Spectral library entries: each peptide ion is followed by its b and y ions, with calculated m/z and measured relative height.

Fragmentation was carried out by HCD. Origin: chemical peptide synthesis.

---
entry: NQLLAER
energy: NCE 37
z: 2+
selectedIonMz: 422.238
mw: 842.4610
m_z: [175.119, 243.109, 244.645, 301.187, 304.162, 356.193, 365.216, 375.199, 488.283, 601.367, 729.425]
height: [60.74, 31.37, 1.09, 0.17, 15.44, 8.69, 4.60, 72.90, 100.00, 58.15, 2.07]
ann: ["y1", "b2", "y4(2+)", "y5(2+)", "y2", "b3", "y6(2+)", "y3", "y4", "y5", "y6"]

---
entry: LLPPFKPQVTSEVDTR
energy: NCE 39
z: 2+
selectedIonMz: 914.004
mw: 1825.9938
m_z: [175.119, 227.175, 276.167, 391.194, 490.262, 566.286, 630.333, 706.337, 752.394, 800.920, 807.384, 906.453, 1034.511, 1131.564, 1259.659, 1406.727, 1503.780]
height: [15.60, 6.68, 100.00, 1.87, 3.82, 1.35, 3.81, 1.62, 3.91, 13.85, 6.95, 6.98, 5.00, 77.34, 5.81, 4.71, 11.98]
ann: ["y1", "b2", "y2", "y3", "y4", "y10(2+)", "y11(2+)", "y6", "y13(2+)", "y14(2+)", "y7", "y8", "y9", "y10", "y11", "y12", "y13"]

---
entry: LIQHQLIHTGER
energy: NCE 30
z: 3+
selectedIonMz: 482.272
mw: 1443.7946
m_z: [175.119, 227.175, 300.148, 356.690, 361.183, 462.231, 477.262, 492.293, 545.791, 599.290, 609.821, 620.352, 666.363, 712.374, 733.436, 825.458, 846.520, 953.516]
height: [21.63, 25.85, 38.13, 6.18, 18.04, 66.50, 18.35, 14.51, 100.00, 87.26, 26.32, 19.82, 6.18, 35.47, 28.25, 36.62, 13.34, 44.85]
ann: ["y1", "b2", "y5(2+)", "y6(2+)", "y3", "y4", "y8(2+)", "b4", "y9(2+)", "y5", "y10(2+)", "b5", "y11(2+)", "y6", "b6", "y7", "b7", "y8"]

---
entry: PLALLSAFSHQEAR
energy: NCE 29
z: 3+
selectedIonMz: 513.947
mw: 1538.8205
m_z: [175.119, 211.144, 246.156, 282.181, 320.662, 364.178, 375.199, 395.265, 437.712, 473.230, 503.257, 516.747, 573.289, 629.831, 640.316, 647.843, 665.349, 721.891, 727.348, 874.417, 945.454, 1032.486, 1145.570]
height: [12.99, 37.08, 9.05, 23.84, 5.51, 4.20, 6.19, 5.63, 7.46, 7.02, 11.71, 38.33, 43.60, 32.32, 9.38, 4.69, 100.00, 29.32, 16.94, 11.08, 8.95, 13.96, 5.39]
ann: ["y1", "b2", "y2", "b3", "y5(2+)", "y6(2+)", "y3", "b4", "y7(2+)", "y8(2+)", "y4", "y9(2+)", "y10(2+)", "y11(2+)", "y5", "b12(2+)", "y12(2+)", "y13(2+)", "y6", "y7", "y8", "y9", "y10"]

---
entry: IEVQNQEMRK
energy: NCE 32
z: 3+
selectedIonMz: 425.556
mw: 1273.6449
m_z: [147.113, 243.134, 303.214, 346.181, 403.203, 434.254, 467.232, 516.766, 563.297, 581.288, 691.356, 805.398, 933.457]
height: [34.67, 40.89, 12.59, 3.86, 9.95, 34.16, 29.61, 36.62, 30.91, 30.52, 31.49, 100.00, 41.53]
ann: ["y1", "b2", "y2", "y5(2+)", "y6(2+)", "y3", "y7(2+)", "y8(2+)", "y4", "y9(2+)", "y5", "y6", "y7"]

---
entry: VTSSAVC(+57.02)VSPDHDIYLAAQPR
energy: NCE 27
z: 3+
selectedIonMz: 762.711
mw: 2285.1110
m_z: [175.119, 201.123, 272.172, 375.187, 400.230, 446.225, 471.267, 542.305, 545.293, 592.315, 655.389, 678.298, 698.354, 705.324, 741.870, 791.405, 818.452, 871.420, 872.914, 920.954, 931.536, 956.473, 999.989, 1043.505, 1046.563, 1094.029, 1395.702, 1482.734]
height: [2.48, 45.48, 7.77, 2.96, 6.54, 13.81, 9.15, 21.19, 6.52, 7.13, 13.77, 2.94, 23.44, 3.98, 46.53, 18.57, 16.92, 69.09, 5.56, 62.30, 5.88, 24.57, 25.71, 100.00, 6.46, 19.56, 9.70, 6.65]
ann: ["y1", "b2", "y2", "b4", "y3", "b5", "y4", "y5", "b6", "y10(2+)", "y6", "b13(2+)", "y12(2+)", "b7", "y13(2+)", "y14(2+)", "y7", "y15(2+)", "b16(2+)", "y16(2+)", "y8", "y17(2+)", "y18(2+)", "y19(2+)", "y9", "y20(2+)", "y12", "y13"]

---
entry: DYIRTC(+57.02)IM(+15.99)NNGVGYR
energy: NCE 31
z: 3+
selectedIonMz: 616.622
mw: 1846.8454
m_z: [175.119, 279.098, 338.182, 390.193, 395.204, 405.184, 461.726, 463.711, 494.272, 548.283, 551.294, 592.265, 649.330, 665.337, 677.798, 728.843, 779.379, 785.385, 809.361, 922.445, 926.415, 1039.499, 1069.480]
height: [25.51, 31.25, 5.83, 4.88, 78.56, 12.08, 7.08, 2.34, 25.68, 19.13, 100.00, 4.78, 14.42, 36.18, 7.75, 25.17, 55.62, 43.77, 58.89, 48.66, 15.41, 4.59, 16.53]
ann: ["y1", "b2", "y2", "y7(2+)", "y3", "b6(2+)", "b7(2+)", "y8(2+)", "y4", "b4", "y5", "b9(2+)", "b5", "y6", "b11(2+)", "y12(2+)", "y7", "y13(2+)", "b6", "b7", "y8", "y9", "b8"]